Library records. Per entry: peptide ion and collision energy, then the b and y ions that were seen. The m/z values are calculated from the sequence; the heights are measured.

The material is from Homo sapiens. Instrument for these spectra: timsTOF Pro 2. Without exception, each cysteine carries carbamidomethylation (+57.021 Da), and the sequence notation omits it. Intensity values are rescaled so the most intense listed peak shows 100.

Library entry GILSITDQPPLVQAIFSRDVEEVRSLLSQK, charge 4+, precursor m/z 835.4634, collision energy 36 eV
```
  284.197/65 <b3>
  371.229/53 <b4>
  585.361/86 <b6>
  828.446/43 <b8>
  953.523/100 <y16²⁺>
  1256.200/51 <y22²⁺>
  1546.884/38 <b15>
```

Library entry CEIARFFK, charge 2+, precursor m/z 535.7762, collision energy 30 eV
```
  290.081/65 <b2>
  294.181/60 <y2>
  403.165/49 <b3>
  441.250/45 <y3>
  474.202/36 <b4>
  597.351/83 <y4>
  630.303/28 <b5>
  668.388/61 <y5>
  777.371/25 <b6>
  781.472/100 <y6>
  910.515/69 <y7>
  924.440/79 <b7>
```

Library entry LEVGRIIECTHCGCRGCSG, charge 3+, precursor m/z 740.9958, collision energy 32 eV
```
  342.202/49 <b3>
  525.687/83 <y9²⁺>
  576.211/48 <y10²⁺>
  654.840/58 <b11²⁺>
  656.226/81 <y11²⁺>
  668.409/52 <b6>
  696.255/54 <y6>
  720.747/75 <y12²⁺>
  734.855/87 <b12²⁺>
  753.277/88 <y7>
  781.493/55 <b7>
  833.831/14 <y14²⁺>
  910.536/29 <b8>
  913.307/60 <y8>
  940.393/30 <y16²⁺>
  989.927/61 <y17²⁺>
  1029.958/53 <b17²⁺>
  1050.366/100 <y9>
  1171.614/30 <b10>
```